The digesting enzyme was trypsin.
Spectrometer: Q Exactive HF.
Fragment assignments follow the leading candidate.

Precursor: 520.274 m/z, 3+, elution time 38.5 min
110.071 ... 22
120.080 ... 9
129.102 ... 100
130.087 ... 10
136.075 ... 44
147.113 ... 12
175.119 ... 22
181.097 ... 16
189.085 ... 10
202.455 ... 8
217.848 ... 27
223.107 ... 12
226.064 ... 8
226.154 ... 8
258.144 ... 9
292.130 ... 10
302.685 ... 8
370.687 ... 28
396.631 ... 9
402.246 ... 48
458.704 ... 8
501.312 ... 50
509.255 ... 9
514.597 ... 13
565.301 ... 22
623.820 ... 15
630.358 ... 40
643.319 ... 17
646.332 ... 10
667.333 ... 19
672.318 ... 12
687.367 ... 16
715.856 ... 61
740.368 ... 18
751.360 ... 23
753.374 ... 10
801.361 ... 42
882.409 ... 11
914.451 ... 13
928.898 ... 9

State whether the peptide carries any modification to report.
No, none.

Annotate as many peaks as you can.
175.119  y1
226.154  b2
402.246  y4
501.312  y5
514.597  precursor-NH3+++
623.820  y11++
630.358  y6
667.333  y12++
672.318  b6
715.856  y13++
801.361  b7

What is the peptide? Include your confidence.
1) KPSTEEEKEVGGLR [99%]

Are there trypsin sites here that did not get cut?
Uncut after K8; total 1.

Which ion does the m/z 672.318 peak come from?
m/z 672.318 represents b6, namely the first 6 residues (KPSTEE), charge 1+.

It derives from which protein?
Zinc transporter SLC39A7 (Slc39a7, Q31125), residues 281 to 294.

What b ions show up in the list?
b2, b6 and b7.